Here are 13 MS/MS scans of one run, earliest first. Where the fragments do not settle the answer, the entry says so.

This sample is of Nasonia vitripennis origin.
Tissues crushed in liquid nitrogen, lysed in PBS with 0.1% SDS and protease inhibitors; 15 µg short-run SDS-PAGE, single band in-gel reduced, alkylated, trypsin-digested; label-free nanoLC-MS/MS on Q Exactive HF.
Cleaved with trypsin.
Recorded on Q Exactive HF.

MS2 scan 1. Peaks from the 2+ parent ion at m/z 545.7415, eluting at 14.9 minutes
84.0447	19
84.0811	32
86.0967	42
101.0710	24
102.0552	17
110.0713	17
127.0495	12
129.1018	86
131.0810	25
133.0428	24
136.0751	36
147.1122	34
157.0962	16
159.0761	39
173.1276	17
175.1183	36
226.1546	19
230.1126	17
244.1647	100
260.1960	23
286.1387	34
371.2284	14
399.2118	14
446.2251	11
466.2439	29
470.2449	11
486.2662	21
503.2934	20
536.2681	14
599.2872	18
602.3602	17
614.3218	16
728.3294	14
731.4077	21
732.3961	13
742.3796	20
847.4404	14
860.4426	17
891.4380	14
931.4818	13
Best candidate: C(cam)GNNQC(cam)IPK, probability 90%
Bonds covered: 2 of 8
Order not shown by the fragments: C1-I7
Assignments: 84.04 immonium Q-NH3, 84.08 immonium K-NH3, 86.10 immonium L/I, 101.07 immonium Q, 129.10 y1-H2O+, 133.04 a1+, 147.11 y1+, 226.15 y2-H2O+, 244.16 y2+
Further peaks fit a co-eluting peptide: RTVEQQYEEAHSR, 3+, precursor 544.93. Ions: 175.12 y1+, 399.21 y3+, 470.24 y4+, 486.27 b4+, 599.29 y5+, 614.32 b5+, 728.33 y6+, 742.38 b6+

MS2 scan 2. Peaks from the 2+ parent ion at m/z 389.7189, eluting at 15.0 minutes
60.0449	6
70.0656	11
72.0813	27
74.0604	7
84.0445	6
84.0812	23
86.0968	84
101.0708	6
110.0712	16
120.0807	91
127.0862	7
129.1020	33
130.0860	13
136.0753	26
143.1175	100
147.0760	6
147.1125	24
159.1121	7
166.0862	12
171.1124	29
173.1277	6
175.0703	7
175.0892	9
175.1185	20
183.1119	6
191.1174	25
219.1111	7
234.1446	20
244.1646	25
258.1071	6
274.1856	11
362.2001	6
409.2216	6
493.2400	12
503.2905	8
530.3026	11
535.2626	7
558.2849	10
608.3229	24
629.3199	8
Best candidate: GLSSTVSK, probability 90%
Bonds covered: 3 of 7
Order not shown by the fragments: G1-L2, S3-V6
Assignments: 60.04 immonium S, 72.08 immonium V, 74.06 immonium T, 84.08 immonium K-NH3, 86.10 immonium L/I, 129.10 y1-H2O+, 130.09 y1-NH3+, 143.12 a2+, 147.08 internal-SS-CO, 147.11 y1+, 171.11 b2+, 175.07 internal-SS, 234.14 y2+, 503.29 y5-H2O+, 608.32 y6+

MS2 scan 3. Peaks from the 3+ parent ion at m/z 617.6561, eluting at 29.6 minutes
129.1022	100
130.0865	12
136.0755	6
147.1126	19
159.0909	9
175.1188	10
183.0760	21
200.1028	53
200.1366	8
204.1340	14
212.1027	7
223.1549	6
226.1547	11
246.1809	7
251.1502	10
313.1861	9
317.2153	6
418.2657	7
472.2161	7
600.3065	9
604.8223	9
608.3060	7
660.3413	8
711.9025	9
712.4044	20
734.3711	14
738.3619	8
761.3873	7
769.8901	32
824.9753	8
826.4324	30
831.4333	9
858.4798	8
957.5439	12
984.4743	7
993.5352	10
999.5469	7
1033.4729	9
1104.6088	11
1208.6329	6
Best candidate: AQIAMQSQSHHTLTLGK, probability 99%
Bonds covered: 8 of 16
Order not shown by the fragments: A1-Q2, M5-Q6, S7-L13
Assignments: 129.10 y1-H2O+, 130.09 y1-NH3+, 147.11 y1+, 183.08 b2-NH3+, 200.10 b2+, 204.13 y2+, 313.19 b3+, 317.22 y3+, 418.27 y4+, 604.82 y11++, 660.34 y12-NH3++, 734.37 y13++, 769.89 y14++, 826.43 y15++, 1208.63 y11+

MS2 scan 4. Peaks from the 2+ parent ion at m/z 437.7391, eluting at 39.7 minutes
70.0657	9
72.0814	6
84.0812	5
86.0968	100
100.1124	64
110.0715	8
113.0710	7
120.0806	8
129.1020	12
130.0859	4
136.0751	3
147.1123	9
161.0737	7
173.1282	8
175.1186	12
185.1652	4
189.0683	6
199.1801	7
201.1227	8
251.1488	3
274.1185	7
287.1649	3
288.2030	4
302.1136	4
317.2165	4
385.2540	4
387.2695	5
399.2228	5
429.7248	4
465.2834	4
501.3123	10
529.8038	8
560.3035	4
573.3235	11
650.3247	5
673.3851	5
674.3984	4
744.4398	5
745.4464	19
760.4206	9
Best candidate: GMLPTVEK, probability 90%
Bonds covered: 3 of 7
Order not shown by the fragments: G1-M2, P4-E7
Assignments: 70.07 immonium P, 72.08 immonium V, 84.08 immonium K-NH3, 86.10 immonium L/I, 129.10 y1-H2O+, 130.09 y1-NH3+, 147.11 y1+, 161.07 a2+, 189.07 b2+, 287.16 y5++, 573.32 y5+

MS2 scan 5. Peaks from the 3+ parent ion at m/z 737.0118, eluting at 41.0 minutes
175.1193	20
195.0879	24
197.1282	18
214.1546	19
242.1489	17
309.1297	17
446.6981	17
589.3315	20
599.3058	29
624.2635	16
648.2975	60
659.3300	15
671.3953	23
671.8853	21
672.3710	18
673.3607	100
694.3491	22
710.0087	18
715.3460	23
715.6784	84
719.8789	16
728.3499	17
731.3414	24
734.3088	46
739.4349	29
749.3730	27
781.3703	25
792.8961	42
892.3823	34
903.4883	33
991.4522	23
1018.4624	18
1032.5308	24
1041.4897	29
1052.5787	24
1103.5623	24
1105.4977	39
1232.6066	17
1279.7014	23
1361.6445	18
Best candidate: KGEAFDPM(ox)VLSGTHVM(ox)EGSGK, probability 90%
Bonds covered: 6 of 20
Order not shown by the fragments: K1-D6, P7-M8, G12-V15, M16-K21
Assignments: 446.70 b8++, 624.26 y6+, 648.30 b6+, 659.33 y13++, 715.68 p-CH4SO+++, 731.34 p-NH3+++, 749.37 y15-CH4SO++, 781.37 y15++, 892.38 b8+, 991.45 b9+, 1018.46 y10+, 1041.49 y11-CH4SO+, 1105.50 y11+

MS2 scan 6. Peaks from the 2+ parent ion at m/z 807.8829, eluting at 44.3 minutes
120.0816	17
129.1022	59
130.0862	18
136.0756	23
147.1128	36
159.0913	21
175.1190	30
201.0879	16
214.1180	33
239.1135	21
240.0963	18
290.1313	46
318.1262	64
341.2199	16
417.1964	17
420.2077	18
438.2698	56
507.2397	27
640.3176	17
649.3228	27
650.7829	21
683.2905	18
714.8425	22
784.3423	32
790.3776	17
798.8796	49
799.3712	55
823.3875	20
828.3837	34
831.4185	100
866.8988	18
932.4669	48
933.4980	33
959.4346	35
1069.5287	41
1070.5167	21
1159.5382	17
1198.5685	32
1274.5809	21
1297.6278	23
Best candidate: WMVEHTPNLSGTDK, probability 99%
Bonds covered: 9 of 13
Order not shown by the fragments: P7-L9, G11-D13
Assignments: 129.10 y1-H2O+, 130.09 y1-NH3+, 147.11 y1+, 159.09 immonium W, 239.11 internal-HT, 290.13 a2+, 318.13 b2+, 417.20 b3+, 420.21 y4+, 507.24 y5+, 640.32 y12-H2O++, 649.32 y12++, 683.29 b5+, 714.84 y13++, 784.34 b6+, 798.88 p-H2O++, 799.37 p-NH3++, 831.42 y8+, 932.47 y9+, 1069.53 y10+, 1198.57 y11+, 1297.63 y12+

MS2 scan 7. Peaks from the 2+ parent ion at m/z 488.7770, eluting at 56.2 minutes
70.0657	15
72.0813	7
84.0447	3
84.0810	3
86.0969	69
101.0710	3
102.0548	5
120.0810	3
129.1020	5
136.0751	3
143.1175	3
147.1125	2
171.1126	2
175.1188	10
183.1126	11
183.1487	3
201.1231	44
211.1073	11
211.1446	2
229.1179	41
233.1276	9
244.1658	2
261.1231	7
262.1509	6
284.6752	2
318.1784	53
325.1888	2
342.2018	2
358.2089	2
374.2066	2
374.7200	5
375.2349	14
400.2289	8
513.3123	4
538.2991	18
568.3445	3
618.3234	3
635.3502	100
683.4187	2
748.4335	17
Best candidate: EVLPYLSR, probability 99%
Bonds covered: 6 of 7
Order not shown by the fragments: E1-V2
Assignments: 70.07 immonium P, 72.08 immonium V, 84.04 immonium E-H2O, 86.10 immonium L/I, 102.05 a1+, 136.08 immonium Y, 175.12 y1+, 183.15 internal-LP-CO, 201.12 a2+, 211.11 b2-H2O+, 211.14 internal-LP, 229.12 b2+, 233.13 internal-PY-CO, 261.12 internal-PY, 262.15 y2+, 318.18 y5++, 342.20 b3+, 358.21 y3-NH3+, 374.21 internal-LPY, 374.72 y6++, 375.23 y3+, 538.30 y4+, 618.32 y5-NH3+, 635.35 y5+, 748.43 y6+

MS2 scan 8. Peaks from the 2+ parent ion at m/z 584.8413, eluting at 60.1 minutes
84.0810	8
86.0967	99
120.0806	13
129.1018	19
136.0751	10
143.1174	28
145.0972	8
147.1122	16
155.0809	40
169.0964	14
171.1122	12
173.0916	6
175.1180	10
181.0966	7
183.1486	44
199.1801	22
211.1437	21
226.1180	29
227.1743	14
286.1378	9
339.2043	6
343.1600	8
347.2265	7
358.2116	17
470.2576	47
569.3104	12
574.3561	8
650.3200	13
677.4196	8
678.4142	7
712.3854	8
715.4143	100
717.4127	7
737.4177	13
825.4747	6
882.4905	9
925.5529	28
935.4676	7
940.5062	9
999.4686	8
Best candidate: ATAPIPGALMVK, probability 90%
Bonds covered: 4 of 11
Order not shown by the fragments: A1-T2, P4-I5, P6-V11
Assignments: 84.08 immonium K-NH3, 86.10 immonium L/I, 129.10 y1-H2O+, 145.10 a2+, 147.11 y1+, 155.08 b2-H2O+, 169.10 internal-AP, 173.09 b2+, 183.15 internal-PI-CO, 211.14 internal-PI, 226.12 b3-H2O+, 339.20 internal-IPGA, 358.21 y7++, 569.31 internal-PGALMV, 715.41 y7+, 925.55 y9+
Further peaks fit a co-eluting peptide: GLDM(ox)YVQSLK, 2+, precursor 585.30. Ions: 171.11 b2+, 286.14 b3+, 347.23 y3+, 574.36 y5+, 737.42 y6+

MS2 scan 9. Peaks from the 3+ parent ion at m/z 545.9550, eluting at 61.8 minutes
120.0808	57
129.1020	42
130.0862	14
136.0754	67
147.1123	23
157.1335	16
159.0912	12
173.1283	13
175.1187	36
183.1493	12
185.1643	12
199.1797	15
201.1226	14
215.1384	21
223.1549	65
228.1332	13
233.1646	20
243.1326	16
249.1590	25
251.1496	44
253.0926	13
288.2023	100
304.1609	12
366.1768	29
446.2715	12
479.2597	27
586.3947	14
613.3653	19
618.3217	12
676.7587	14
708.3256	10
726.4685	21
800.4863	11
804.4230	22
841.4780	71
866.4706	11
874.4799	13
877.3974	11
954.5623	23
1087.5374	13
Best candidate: YLDWALTDNAGIRK, probability 60%
Assignments: 129.10 y1-H2O+, 130.09 y1-NH3+, 136.08 immonium Y, 147.11 y1+, 159.09 immonium W, 249.16 a2+, 874.48 y8+
Further peaks fit a co-eluting peptide: HIDLPIDIR, 2+, precursor 546.31. Ions: 175.12 y1+, 251.15 b2+, 288.20 y2+, 366.18 b3+, 479.26 b4+, 613.37 y5+, 804.42 b7+, 841.48 y7+, 954.56 y8+

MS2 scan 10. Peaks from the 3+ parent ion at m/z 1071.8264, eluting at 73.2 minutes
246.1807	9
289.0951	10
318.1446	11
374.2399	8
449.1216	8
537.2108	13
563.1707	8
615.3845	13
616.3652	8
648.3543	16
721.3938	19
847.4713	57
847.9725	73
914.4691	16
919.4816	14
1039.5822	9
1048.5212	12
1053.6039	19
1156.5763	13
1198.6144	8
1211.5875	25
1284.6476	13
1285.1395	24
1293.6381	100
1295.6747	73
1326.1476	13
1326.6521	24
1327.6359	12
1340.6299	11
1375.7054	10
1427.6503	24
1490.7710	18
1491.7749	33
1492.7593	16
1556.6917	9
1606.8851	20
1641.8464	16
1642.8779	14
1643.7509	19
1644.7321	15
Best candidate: C(cam)QC(cam)NPGWTGPGC(cam)MTPTIPTTFKPQSYVK, probability 90%
Bonds covered: 7 of 27
Order not shown by the fragments: C1-Q2, P5-T14, P15-I17, P18-K22, P23-Y26, V27-K28
Assignments: 246.18 y2+, 289.10 b2+, 449.12 b3+, 563.17 b4+, 648.35 y11++, 721.39 y6+, 1295.67 y11+, 1326.15 y24++, 1326.65 y24++ 13C, 1606.89 y14+

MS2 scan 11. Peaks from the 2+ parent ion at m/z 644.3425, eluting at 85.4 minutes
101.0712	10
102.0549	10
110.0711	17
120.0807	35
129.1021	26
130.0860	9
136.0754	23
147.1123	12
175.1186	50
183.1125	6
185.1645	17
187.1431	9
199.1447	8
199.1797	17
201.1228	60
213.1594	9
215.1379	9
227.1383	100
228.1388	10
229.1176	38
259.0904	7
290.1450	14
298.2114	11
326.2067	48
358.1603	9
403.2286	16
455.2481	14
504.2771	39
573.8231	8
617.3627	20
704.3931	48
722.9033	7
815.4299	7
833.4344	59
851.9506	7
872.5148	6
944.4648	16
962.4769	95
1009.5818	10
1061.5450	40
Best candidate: (ac)-AIVEESLTLDR, probability 99%
Bonds covered: 9 of 10
Order not shown by the fragments: A1-I2
Assignments: 102.05 immonium E, 175.12 y1+, 183.11 internal-SL-H2O, 185.16 internal-IV-CO, 187.14 internal-LT-CO, 199.14 a2+, 201.12 internal-SL, 213.16 internal-IV, 215.14 internal-LT, 227.14 b2+, 229.12 internal-VE, 259.09 internal-EE, 290.15 y2+, 298.21 a3+, 326.21 b3+, 358.16 internal-VEE, 403.23 y3+, 455.25 b4+, 504.28 y4+, 617.36 y5+, 704.39 y6+, 815.43 y7-H2O+, 833.43 y7+, 944.46 y8-H2O+, 962.48 y8+, 1061.55 y9+

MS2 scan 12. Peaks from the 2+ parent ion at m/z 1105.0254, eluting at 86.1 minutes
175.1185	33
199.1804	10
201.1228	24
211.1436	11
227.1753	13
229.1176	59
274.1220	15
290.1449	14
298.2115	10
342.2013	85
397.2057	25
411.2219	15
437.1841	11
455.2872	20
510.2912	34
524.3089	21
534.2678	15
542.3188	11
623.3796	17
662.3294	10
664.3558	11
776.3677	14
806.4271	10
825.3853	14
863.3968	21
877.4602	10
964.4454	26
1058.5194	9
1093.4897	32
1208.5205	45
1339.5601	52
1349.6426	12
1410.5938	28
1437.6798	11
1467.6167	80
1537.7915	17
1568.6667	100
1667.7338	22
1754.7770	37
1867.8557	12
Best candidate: DLILSVTGAMDETSNQMLDR, probability 99%
Bonds covered: 17 of 19
Order not shown by the fragments: D1-L2, M17-L18
Assignments: 175.12 y1+, 199.18 internal-LI-CO, 201.12 a2+, 227.18 internal-LI, 229.12 b2+, 290.14 y2+, 342.20 b3+, 455.29 b4+, 524.31 b5-H2O+, 534.27 y4+, 542.32 b5+, 623.38 b6-H2O+, 662.33 y5+, 776.37 y6+, 863.40 y7+, 964.45 y8+, 1093.49 y9+, 1208.52 y10+, 1339.56 y11+, 1410.59 y12+, 1467.62 y13+, 1568.67 y14+, 1667.73 y15+, 1754.78 y16+, 1867.86 y17+

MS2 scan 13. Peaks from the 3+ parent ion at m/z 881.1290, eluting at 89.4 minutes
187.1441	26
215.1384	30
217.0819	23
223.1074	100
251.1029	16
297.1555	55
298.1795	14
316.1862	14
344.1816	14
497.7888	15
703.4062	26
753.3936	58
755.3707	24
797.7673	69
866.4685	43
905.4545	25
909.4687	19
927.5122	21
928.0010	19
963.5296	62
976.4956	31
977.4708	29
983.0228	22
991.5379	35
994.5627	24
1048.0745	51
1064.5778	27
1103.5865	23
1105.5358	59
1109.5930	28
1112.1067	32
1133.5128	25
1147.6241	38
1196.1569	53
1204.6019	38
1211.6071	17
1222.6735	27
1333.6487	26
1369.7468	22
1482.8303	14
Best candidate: SYPAQLQELELFLDKYSNLLTR, probability 90%
Bonds covered: 13 of 21
Order not shown by the fragments: S1-Y2, E8-E10, S17-R22
Assignments: 223.11 a2+, 251.10 b2+, 297.16 internal-PAQ, 497.79 y8++, 703.41 y6+, 797.77 y20+++, 866.47 y7+, 927.51 y15++, 983.02 y16-NH3++, 991.54 y16++, 994.56 y8+, 1048.07 y17++, 1103.59 y18-NH3++, 1109.59 y9+, 1112.11 y18++, 1147.62 y19++, 1196.16 y20++, 1222.67 y10+, 1369.75 y11+, 1482.83 y12+
Further peaks fit a co-eluting peptide: TITLEVEASDTIENVK, 2+, precursor 881.46. Ions: 215.14 b2+, 316.19 b3+, 905.45 y8+, 976.50 y9+, 1105.54 y10+, 1204.60 y11+, 1333.65 y12+